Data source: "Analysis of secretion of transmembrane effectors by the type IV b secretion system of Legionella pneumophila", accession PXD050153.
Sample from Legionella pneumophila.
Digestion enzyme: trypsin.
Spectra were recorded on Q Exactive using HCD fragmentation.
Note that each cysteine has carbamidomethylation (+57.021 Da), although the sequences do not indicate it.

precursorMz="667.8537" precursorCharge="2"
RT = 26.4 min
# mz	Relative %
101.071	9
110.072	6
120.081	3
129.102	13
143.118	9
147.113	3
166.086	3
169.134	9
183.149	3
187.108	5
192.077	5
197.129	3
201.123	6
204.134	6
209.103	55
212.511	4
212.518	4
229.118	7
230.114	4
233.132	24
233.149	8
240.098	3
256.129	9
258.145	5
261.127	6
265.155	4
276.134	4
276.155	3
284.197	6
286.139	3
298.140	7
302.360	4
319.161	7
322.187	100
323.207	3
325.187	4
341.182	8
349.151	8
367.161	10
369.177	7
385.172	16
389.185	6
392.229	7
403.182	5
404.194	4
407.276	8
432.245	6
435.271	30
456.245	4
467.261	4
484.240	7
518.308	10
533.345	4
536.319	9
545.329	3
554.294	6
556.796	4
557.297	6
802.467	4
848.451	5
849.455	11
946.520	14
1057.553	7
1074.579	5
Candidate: M[Oxidation]LQGSGSLLLDGK
Match confidence: 99%
Formula: C56H99N15O20S | Monoisotopic mass: 1333.6912 Da | Backbone bonds with an ion: 8 of 12 | Precursor neutral mass: 1333.693 Da | Termini: one end was not made by the enzyme | Residues the ladder does not order: M1-L2, G4-S5, G6-L8
Fragment annotation:
101.071	imm Q
129.102	y(1)-H2O
147.113	y(1)
187.108	y(2)-NH3
197.129	b(2)-CH4SO
204.134	y(2)
233.132	a(2)
261.127	b(2)
319.161	y(3)
325.187	b(3)-CH4SO
389.185	b(3)
432.245	y(4)
545.329	y(5)
802.467	y(8)
946.520	y(10)
1057.553	y(11)-NH3
1074.579	y(11)